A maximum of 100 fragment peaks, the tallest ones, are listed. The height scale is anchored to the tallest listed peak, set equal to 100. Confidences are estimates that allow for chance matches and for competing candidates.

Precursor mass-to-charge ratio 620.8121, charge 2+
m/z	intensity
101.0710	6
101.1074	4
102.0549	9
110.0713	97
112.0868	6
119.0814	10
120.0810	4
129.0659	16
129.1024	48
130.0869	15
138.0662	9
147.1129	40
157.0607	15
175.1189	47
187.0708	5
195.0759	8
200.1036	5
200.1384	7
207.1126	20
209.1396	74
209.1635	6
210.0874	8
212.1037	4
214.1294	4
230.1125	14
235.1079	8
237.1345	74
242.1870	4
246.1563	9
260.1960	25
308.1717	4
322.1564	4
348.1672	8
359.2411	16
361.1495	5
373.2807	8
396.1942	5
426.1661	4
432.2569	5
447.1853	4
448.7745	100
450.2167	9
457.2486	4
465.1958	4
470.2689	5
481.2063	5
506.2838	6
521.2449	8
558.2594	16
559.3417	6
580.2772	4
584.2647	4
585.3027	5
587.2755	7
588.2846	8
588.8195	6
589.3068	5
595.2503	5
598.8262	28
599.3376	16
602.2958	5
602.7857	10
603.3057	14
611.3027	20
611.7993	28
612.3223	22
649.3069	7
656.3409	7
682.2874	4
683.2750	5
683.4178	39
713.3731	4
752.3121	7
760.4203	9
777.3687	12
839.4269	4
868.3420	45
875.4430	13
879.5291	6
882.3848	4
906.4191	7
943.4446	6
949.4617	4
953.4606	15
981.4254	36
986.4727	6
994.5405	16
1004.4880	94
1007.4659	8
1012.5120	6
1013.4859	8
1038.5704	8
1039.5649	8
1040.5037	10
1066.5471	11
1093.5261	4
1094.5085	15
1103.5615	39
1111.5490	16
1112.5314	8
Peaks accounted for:
mz,ion
147.11,y1
260.20,y2
373.28,y3
559.34,y5
760.42,y7
875.44,y8
1004.49,y9
1103.56,y10
237.13,b2
481.21,b4
595.25,b5
682.29,b6
868.34,b8
981.43,b9
1094.51,b10
129.10,y1-H2O
130.09,y1-NH3
242.19,y2-H2O
986.47,y9-H2O
348.17,b3-H2O
361.15,b7-H2O²⁺
426.17,b8-NH3²⁺
209.14,a2
611.80,p-H2O²⁺
187.07,int. GE
101.11,K immonium
102.05,E immonium
110.07,H immonium
First choice: HVEDNSGEILK (confidence 99%)
Mods: none
Theoretical neutral mass: 1239.6095 Da
Precursor mass error: +0.1 ppm
Matched intensity: 48%
Backbone bonds with an ion: 9 of 10
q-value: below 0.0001
Residues the ladder does not order: G7-E8

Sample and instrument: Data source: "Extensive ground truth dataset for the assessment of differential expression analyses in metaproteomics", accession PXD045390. The protease used was trypsin. The fragmentation method was HCD, and the measurements were made on Orbitrap Exploris 480.